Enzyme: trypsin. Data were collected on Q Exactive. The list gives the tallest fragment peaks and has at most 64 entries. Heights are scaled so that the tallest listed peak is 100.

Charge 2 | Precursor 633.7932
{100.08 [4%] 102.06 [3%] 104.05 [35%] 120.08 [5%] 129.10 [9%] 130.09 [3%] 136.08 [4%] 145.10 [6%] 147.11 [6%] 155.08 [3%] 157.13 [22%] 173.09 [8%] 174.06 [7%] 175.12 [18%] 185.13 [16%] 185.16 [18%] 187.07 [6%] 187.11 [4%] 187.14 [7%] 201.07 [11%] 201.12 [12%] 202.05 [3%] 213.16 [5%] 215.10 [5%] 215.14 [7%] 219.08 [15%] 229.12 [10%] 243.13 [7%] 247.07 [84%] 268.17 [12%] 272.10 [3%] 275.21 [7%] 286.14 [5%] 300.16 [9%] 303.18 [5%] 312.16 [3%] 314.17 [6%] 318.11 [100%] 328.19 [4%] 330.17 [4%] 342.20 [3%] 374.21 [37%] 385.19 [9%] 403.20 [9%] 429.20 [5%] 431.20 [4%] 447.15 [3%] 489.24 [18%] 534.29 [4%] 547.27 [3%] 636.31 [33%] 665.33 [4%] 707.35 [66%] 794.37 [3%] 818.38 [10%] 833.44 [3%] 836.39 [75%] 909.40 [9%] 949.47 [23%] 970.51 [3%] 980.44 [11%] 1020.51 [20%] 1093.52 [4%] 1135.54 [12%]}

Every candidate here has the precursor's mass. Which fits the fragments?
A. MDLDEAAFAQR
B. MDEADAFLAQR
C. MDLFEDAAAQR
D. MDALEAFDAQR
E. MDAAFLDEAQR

Answer: D

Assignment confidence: firm, 99%
Fragment assignments: y1 at 175.12, y2 at 303.18, y3 at 374.21, y4 at 489.24, y5 at 636.31, y6 at 707.35, y7 at 836.39, y8 at 949.47, y9 at 1020.51, y10 at 1135.54, b2 at 247.07, b3 at 318.11, b4 at 431.20, y7-H2O at 818.38, a2 at 219.08, a4 at 403.20, int AL-CO at 157.13, int AL at 185.13, int DA at 187.07, int LE-CO at 215.14, int LE at 243.13, int DAL at 300.16, int ALE at 314.17, int DALE at 429.20, imm(E) at 102.06, imm(M) at 104.05, imm(F) at 120.08